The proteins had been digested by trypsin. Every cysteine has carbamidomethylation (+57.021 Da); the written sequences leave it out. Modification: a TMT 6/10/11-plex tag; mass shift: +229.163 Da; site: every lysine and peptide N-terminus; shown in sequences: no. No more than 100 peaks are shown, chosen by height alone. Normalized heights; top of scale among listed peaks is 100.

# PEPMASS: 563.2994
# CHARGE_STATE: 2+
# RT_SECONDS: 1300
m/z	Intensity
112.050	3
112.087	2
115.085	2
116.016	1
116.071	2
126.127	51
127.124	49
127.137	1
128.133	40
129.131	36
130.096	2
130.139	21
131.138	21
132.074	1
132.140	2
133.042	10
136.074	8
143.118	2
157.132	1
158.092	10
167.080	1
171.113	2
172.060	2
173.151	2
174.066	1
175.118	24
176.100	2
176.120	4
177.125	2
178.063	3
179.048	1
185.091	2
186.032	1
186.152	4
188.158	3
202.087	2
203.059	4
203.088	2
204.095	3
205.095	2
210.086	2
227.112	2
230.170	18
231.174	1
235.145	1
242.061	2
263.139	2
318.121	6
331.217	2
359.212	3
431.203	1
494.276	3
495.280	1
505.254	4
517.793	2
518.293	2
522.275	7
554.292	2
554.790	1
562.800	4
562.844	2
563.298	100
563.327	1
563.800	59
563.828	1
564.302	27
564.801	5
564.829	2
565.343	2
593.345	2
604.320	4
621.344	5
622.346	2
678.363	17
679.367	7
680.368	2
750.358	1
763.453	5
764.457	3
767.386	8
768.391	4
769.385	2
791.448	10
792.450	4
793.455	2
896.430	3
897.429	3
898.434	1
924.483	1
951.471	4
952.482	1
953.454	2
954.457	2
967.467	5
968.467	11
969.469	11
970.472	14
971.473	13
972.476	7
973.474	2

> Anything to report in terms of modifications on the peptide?
No.

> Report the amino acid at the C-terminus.
The residue is arginine (R).

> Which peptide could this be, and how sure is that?
EYVGICR
Confidence in the match: confident

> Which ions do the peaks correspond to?
112.09: R-NH3 immonium; 126.13: reporter; 127.12: reporter; 127.14: reporter; 128.13: reporter; 129.13: reporter; 130.14: reporter; 131.14: reporter; 132.14: reporter isotope; 133.04: C(cam) immonium; 136.07: Y immonium; 143.12: internal-GI-CO; 158.09: y(1)-NH3; 171.11: internal-GI; 175.12: y(1); 176.12: y(1) isotope; 230.17: cleaved tag; 231.17: cleaved tag isotope; 235.15: internal-YV-CO; 263.14: internal-YV; 318.12: y(2)-NH3; 331.22: a(1); 359.21: b(1); 431.20: y(3)-NH3; 494.28: a(2); 495.28: a(2) isotope; 505.25: y(4); 522.28: b(2); 554.29: prec-H2O^2+; 554.79: prec-H2O^2+ isotope; 563.30: prec^2+; 563.80: prec^2+ isotope; 564.30: prec^2+ 2nd isotope; 564.80: prec^2+ 3rd isotope; 593.35: a(3); 604.32: y(5); 621.34: b(3); 622.35: b(3) isotope; 678.36: b(4); 679.37: b(4) isotope; 680.37: b(4) 2nd isotope; 750.36: y(6)-NH3; 763.45: a(5); 764.46: a(5) isotope; 767.39: y(6); 768.39: y(6) isotope; 791.45: b(5); 792.45: b(5) isotope; 793.46: b(5) 2nd isotope; 951.47: b(6); 952.48: b(6) isotope

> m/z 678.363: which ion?
That's b(4) at m/z 678.363, in other words the first 4 residues (EYVG), charge 1+.